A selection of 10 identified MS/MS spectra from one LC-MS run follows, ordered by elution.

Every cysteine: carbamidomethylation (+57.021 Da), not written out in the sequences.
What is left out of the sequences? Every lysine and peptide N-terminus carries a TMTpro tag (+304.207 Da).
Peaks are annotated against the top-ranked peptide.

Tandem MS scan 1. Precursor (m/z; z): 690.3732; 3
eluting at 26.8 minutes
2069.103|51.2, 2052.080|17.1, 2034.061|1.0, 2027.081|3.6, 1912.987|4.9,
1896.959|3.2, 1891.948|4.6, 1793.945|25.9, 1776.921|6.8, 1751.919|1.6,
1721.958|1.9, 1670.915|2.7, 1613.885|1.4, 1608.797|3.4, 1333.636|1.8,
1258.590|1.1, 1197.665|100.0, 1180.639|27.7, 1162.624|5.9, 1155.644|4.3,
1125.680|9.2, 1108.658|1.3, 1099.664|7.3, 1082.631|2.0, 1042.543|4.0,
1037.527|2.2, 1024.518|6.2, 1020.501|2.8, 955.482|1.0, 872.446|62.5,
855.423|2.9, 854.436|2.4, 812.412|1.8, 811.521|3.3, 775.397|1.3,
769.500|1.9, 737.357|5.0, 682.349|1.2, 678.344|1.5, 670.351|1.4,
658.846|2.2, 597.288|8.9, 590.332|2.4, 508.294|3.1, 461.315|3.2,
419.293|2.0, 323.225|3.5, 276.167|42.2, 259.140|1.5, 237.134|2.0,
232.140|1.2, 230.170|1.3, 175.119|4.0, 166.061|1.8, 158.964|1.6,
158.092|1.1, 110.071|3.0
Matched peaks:
* 175.119 = y1 +R
* 276.167 = y2 +T
* 678.344 = y6
* 775.397 = y7 +P
* 872.446 = y8 +P
* 1258.590 = y12
* 1608.797 = y15 +PPR
* 461.315 = b1 +R
* 811.521 = b4 +PPR
* 1082.631 = b7 +PSS
* 1197.665 = b8 +D
* 1793.945 = b14
* 158.092 = y1-NH3
* 259.140 = y2-NH3
* 854.436 = y8-H2O
* 855.423 = y8-NH3
* 1180.639 = b8-NH3
* 590.332 = b8-H2O^2
* 1776.921 = b14-NH3
* 2069.103 = parent
* 597.288 = PPSSLD internal
Proposed sequence: RPPRPSSDPPSSLDTR (prob. 99%)

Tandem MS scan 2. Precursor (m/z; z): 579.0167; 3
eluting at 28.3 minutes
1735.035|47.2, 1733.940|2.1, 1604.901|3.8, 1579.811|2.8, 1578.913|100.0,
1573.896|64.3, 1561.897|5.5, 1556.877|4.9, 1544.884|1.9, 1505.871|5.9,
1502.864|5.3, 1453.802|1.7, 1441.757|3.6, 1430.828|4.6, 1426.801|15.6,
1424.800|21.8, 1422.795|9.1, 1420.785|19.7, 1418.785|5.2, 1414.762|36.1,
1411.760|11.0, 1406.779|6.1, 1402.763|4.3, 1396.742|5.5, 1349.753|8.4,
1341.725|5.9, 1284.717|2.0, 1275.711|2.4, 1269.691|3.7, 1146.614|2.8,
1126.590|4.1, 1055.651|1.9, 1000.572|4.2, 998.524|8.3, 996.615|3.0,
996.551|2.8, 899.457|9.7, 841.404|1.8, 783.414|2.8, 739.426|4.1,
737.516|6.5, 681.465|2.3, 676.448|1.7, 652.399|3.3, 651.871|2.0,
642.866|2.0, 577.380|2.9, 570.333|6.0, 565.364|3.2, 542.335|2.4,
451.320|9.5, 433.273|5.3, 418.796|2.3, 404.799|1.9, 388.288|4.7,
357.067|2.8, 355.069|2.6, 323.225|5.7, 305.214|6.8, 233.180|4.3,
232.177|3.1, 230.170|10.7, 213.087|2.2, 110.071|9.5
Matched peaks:
* 451.320 = y1 +K
* 565.364 = y2 +N
* 652.399 = y3 +S
* 739.426 = y4 +S
* 899.457 = y5 +C
* 998.524 = y6 +V
* 737.516 = b1 +K
* 418.796 = b2^2 +V
* 996.615 = b3 +C
* 1284.717 = b6 +SSN
* 642.866 = b6^2
* 1735.035 = parent
* 305.214 = tag ion
Proposed sequence: KVCSSNK (prob. 90%)

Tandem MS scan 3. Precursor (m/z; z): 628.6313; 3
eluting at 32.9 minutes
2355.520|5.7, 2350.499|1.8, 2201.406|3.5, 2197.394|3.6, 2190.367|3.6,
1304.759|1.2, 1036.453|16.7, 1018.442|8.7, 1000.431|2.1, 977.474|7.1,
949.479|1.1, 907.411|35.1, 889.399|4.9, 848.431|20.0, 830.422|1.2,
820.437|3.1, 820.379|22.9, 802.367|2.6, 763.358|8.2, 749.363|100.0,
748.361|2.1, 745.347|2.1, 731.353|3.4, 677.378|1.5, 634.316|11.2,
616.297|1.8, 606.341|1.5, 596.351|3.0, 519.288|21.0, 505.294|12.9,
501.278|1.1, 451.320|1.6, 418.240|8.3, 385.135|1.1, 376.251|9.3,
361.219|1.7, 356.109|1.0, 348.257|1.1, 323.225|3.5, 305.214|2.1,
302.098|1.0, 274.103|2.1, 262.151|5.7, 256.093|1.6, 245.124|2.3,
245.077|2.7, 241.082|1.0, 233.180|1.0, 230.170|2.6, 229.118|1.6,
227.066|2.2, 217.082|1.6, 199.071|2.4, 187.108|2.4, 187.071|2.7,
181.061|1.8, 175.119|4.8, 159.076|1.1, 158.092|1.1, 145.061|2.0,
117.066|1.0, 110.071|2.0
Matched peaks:
* 175.119 = y1 +R
* 262.151 = y2 +S
* 361.219 = y3 +V
* 418.240 = y4 +G
* 519.288 = y5 +T
* 634.316 = y6 +D
* 763.358 = y7 +E
* 820.379 = y8 +G
* 907.411 = y9 +S
* 1036.453 = y10 +E
* 376.251 = b1 +A
* 505.294 = b2 +E
* 749.363 = b4 +ED
* 848.431 = b5 +V
* 977.474 = b6 +E
* 158.092 = y1-NH3
* 245.124 = y2-NH3
* 501.278 = y5-H2O
* 745.347 = y7-H2O
* 802.367 = y8-H2O
* 889.399 = y9-H2O
* 1018.442 = y10-H2O
* 731.353 = b4-H2O
* 830.422 = b5-H2O
* 348.257 = a1
* 606.341 = a3
* 820.437 = a5
* 949.479 = a6
* 117.066 = SG-CO internal
* 145.061 = SG internal
* 159.076 = TG internal
* 187.071 = GE internal
* 187.108 = VS internal
* 199.071 = ES-H2O internal
* 217.082 = ES internal
* 227.066 = ED-H2O internal
* 229.118 = VE internal
* 245.077 = ED internal
* 256.093 = ESG-H2O internal
* 274.103 = ESG internal
* 302.098 = GED internal
* 305.214 = tag ion
Proposed sequence: AEEDVESGEDTGVSR (prob. 99%)

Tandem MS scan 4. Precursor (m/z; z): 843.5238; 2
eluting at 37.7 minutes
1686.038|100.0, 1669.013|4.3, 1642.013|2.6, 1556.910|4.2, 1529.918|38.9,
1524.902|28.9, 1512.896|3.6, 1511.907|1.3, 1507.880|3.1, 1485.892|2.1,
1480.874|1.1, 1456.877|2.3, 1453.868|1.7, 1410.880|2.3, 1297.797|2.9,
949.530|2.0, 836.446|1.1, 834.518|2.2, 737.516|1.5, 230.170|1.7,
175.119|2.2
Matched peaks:
* 175.119 = y1 +R
* 836.446 = y8
* 949.530 = y9 +L
* 737.516 = b1 +K
* 1297.797 = b7
* 1410.880 = b8 +I
* 834.518 = parent-H2O^2
* 1686.038 = parent
Proposed sequence: KLTSTSAITR (prob. 90%)

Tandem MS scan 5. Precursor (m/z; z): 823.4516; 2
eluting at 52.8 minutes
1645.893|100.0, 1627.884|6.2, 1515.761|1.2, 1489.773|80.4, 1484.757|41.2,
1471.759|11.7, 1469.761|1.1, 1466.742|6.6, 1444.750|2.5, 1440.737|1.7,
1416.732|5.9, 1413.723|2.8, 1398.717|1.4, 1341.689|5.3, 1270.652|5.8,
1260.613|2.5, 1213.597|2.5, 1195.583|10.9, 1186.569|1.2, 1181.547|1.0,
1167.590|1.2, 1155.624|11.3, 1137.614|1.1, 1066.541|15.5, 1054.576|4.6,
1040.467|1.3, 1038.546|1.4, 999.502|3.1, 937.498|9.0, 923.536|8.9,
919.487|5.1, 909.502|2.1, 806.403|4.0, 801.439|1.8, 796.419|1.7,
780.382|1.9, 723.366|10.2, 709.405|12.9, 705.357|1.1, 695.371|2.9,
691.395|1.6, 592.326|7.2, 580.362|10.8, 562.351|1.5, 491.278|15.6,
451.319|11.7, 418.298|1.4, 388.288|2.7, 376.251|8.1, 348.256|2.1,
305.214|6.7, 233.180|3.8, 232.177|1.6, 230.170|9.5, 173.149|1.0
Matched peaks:
* 451.319 = y1 +K
* 580.362 = y2 +E
* 709.405 = y3 +E
* 923.536 = y5 +TL
* 1054.576 = y6 +M
* 1155.624 = y7 +T
* 1270.652 = y8 +D
* 376.251 = b1 +A
* 491.278 = b2 +D
* 592.326 = b3 +T
* 723.366 = b4 +M
* 937.498 = b6 +TL
* 1066.541 = b7 +E
* 1195.583 = b8 +E
* 562.351 = y2-H2O
* 691.395 = y3-H2O
* 1137.614 = y7-H2O
* 705.357 = b4-H2O
* 806.403 = b5-H2O
* 919.487 = b6-H2O
* 348.256 = a1
* 695.371 = a4
* 909.502 = a6
* 1038.546 = a7
* 1167.590 = a8
* 1645.893 = parent
* 305.214 = tag ion
Proposed sequence: ADTMTLEEK (prob. 99%)

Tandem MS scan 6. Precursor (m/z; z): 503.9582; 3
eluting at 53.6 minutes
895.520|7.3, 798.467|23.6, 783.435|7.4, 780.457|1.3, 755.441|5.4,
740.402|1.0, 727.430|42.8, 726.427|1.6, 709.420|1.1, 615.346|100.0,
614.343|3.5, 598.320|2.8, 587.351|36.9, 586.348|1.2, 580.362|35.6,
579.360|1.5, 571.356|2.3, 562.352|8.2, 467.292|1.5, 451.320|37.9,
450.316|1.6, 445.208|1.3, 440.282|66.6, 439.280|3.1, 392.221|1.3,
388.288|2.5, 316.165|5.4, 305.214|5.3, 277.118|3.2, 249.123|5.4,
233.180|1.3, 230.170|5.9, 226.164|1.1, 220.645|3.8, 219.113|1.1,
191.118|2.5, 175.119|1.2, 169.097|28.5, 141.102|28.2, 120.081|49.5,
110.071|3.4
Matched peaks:
* 451.320 = y1 +K
* 226.164 = y1^2
* 580.362 = y2 +E
* 727.430 = y3 +F
* 798.467 = y4 +A
* 895.520 = y5 +P
* 615.346 = b2 +YF
* 783.435 = b4 +PA
* 562.352 = y2-H2O
* 709.420 = y3-H2O
* 780.457 = y4-H2O
* 440.282 = a1
* 587.351 = a2
* 755.441 = a4
* 141.102 = PA-CO internal
* 169.097 = PA internal
* 191.118 = AF-CO internal
* 219.113 = AF internal
* 249.123 = FE-CO internal
* 277.118 = FE internal
* 316.165 = FPA internal
* 445.208 = PAFE internal
* 120.081 = Imm-F
* 305.214 = tag ion
Proposed sequence: YFPAFEK (prob. 99%)

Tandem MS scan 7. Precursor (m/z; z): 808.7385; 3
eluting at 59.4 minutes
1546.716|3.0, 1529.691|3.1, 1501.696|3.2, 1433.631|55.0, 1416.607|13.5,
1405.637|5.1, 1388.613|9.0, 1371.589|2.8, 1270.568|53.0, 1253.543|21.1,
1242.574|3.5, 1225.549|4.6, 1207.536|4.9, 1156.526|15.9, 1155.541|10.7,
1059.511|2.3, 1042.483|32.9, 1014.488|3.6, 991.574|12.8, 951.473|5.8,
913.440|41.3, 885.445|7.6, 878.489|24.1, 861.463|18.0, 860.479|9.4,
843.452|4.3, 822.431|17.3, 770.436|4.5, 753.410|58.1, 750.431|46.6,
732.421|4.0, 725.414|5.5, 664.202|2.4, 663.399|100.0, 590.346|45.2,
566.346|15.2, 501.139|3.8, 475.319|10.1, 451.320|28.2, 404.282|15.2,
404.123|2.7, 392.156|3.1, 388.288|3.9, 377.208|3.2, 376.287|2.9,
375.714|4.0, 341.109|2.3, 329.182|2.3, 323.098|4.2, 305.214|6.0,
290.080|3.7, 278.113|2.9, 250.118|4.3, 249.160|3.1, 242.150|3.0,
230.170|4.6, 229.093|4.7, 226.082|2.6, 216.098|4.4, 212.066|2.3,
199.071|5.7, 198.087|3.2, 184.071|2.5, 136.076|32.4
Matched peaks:
* 451.320 = y1 +K
* 566.346 = y2 +D
* 663.399 = y3 +P
* 750.431 = y4 +S
* 878.489 = y5 +Q
* 991.574 = y6 +I
* 404.282 = b1 +V
* 475.319 = b2 +A
* 590.346 = b3 +D
* 753.410 = b4 +Y
* 913.440 = b5 +C
* 1042.483 = b6 +E
* 1156.526 = b7 +N
* 1270.568 = b8 +N
* 1433.631 = b9 +Y
* 1546.716 = b10 +I
* 732.421 = y4-H2O
* 860.479 = y5-H2O
* 861.463 = y5-NH3
* 1253.543 = b8-NH3
* 1416.607 = b9-NH3
* 1529.691 = b10-NH3
* 376.287 = a1
* 725.414 = a4
* 885.445 = a5
* 1014.488 = a6
* 1242.574 = a8
* 1405.637 = a9
* 198.087 = QS-H2O internal
* 216.098 = QS internal
* 229.093 = NN internal
* 242.150 = IQ internal
* 250.118 = NY-CO internal
* 278.113 = NY internal
* 290.080 = CE internal
* 329.182 = IQS internal
* 392.156 = NNY internal
* 404.123 = CEN internal
* 136.076 = Imm-Y
* 305.214 = tag ion
Proposed sequence: VADYCENNYIQSPDK (prob. 99%)

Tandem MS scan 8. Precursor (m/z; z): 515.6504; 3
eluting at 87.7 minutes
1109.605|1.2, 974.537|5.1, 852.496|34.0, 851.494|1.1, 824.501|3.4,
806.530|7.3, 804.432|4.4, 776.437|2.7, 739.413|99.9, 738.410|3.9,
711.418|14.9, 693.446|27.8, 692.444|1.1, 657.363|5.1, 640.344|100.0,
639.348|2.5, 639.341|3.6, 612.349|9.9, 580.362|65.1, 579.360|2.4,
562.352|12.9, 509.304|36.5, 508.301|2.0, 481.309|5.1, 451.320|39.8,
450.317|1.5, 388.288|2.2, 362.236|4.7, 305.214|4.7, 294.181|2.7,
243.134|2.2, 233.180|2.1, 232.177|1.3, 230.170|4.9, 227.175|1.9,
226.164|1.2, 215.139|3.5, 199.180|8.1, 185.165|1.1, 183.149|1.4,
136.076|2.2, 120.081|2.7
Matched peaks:
* 451.320 = y1 +K
* 226.164 = y1^2
* 580.362 = y2 +E
* 693.446 = y3 +I
* 806.530 = y4 +L
* 362.236 = b1 +G
* 509.304 = b2 +F
* 640.344 = b3 +M
* 739.413 = b4 +V
* 852.496 = b5 +L
* 562.352 = y2-H2O
* 481.309 = a2
* 612.349 = a3
* 711.418 = a4
* 824.501 = a5
* 199.180 = LI-CO internal
* 215.139 = IE-CO internal
* 227.175 = LI internal
* 243.134 = IE internal
* 120.081 = Imm-F
* 305.214 = tag ion
Proposed sequence: GFMVLIEK (prob. 99%)

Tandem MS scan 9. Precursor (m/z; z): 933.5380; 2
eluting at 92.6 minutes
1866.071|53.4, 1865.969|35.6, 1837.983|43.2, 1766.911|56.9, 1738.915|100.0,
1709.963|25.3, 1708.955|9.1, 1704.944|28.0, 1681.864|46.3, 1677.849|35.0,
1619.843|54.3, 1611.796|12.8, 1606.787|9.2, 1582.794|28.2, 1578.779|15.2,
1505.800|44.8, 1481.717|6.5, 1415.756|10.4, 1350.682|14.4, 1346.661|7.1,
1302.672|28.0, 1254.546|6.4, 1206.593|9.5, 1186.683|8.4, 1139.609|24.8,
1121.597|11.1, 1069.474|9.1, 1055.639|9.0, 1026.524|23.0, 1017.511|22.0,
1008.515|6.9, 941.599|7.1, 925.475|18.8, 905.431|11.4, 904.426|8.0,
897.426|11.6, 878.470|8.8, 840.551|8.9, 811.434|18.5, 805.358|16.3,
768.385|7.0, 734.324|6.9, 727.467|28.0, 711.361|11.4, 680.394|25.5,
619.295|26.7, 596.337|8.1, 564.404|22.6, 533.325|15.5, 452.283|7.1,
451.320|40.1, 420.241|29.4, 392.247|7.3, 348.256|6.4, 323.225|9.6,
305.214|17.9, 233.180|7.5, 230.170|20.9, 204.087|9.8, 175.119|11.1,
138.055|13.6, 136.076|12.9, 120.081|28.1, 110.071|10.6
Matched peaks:
* 451.320 = y1 +K
* 564.404 = y2 +L
* 727.467 = y3 +Y
* 840.551 = y4 +L
* 941.599 = y5 +T
* 1055.639 = y6 +N
* 1186.683 = y7 +M
* 420.241 = b1 +D
* 533.325 = b2 +L
* 680.394 = b3 +F
* 811.434 = b4 +M
* 925.475 = b5 +N
* 1026.524 = b6 +T
* 1139.609 = b7 +L
* 1302.672 = b8 +Y
* 1415.756 = b9 +L
* 1008.515 = b6-H2O
* 1121.597 = b7-H2O
* 392.247 = a1
* 1866.071 = parent
* 120.081 = Imm-F
* 136.076 = Imm-Y
* 305.214 = tag ion
Proposed sequence: DLFMNTLYLK (prob. 99%)

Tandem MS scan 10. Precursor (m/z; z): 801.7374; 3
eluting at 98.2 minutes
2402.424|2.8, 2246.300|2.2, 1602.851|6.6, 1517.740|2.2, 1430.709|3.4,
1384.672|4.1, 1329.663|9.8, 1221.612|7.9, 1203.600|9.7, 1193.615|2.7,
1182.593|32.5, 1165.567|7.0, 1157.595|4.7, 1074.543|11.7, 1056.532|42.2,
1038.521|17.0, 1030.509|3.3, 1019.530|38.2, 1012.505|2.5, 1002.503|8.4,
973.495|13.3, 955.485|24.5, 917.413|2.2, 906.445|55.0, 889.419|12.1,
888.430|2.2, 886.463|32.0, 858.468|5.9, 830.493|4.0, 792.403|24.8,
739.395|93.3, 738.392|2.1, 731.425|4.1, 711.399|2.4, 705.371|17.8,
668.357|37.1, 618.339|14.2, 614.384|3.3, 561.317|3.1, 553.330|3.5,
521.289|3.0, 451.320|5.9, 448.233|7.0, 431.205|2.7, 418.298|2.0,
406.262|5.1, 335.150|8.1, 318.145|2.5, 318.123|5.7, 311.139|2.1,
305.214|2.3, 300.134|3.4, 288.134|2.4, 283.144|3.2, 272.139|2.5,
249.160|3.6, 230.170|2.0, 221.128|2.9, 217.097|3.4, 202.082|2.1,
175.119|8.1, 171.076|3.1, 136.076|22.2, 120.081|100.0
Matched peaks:
* 175.119 = y1 +R
* 335.150 = y2 +C
* 448.233 = y3 +I
* 561.317 = y4 +L
* 618.339 = y5 +G
* 705.371 = y6 +S
* 792.403 = y7 +S
* 906.445 = y8 +N
* 1019.530 = y9 +L
* 1182.593 = y10 +Y
* 1329.663 = y11 +F
* 1430.709 = y12 +T
* 1517.740 = y13 +S
* 406.262 = b1 +T
* 553.330 = b2 +F
* 668.357 = b3 +D
* 739.395 = b4 +A
* 886.463 = b5 +F
* 973.495 = b6 +S
* 1074.543 = b7 +T
* 1221.612 = b8 +F
* 1384.672 = b9 +Y
* 318.123 = y2-NH3
* 431.205 = y3-NH3
* 888.430 = y8-H2O
* 889.419 = y8-NH3
* 1002.503 = y9-NH3
* 1165.567 = y10-NH3
* 955.485 = b6-H2O
* 1056.532 = b7-H2O
* 1203.600 = b8-H2O
* 711.399 = a4
* 858.468 = a5
* 1193.615 = a8
* 202.082 = NS internal
* 283.144 = FY-CO internal
* 311.139 = FY internal
* 120.081 = Imm-F
* 136.076 = Imm-Y
* 305.214 = tag ion
Proposed sequence: TFDAFSTFYLNSSGLICR (prob. 99%)

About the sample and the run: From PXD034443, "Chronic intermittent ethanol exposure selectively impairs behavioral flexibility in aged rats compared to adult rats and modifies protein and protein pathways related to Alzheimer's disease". Sample origin: Rattus norvegicus. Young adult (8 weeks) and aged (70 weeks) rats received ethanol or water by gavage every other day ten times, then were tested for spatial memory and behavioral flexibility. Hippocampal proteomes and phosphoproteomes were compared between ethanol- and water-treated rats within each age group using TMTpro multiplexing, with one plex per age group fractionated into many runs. Sample conditions: material: hippocampus; time: young adult (8 weeks old at start); tmt mix: ethanol gavage and water gavage rats; fraction: 18. The protease used was trypsin. Instrument used: Q Exactive HF.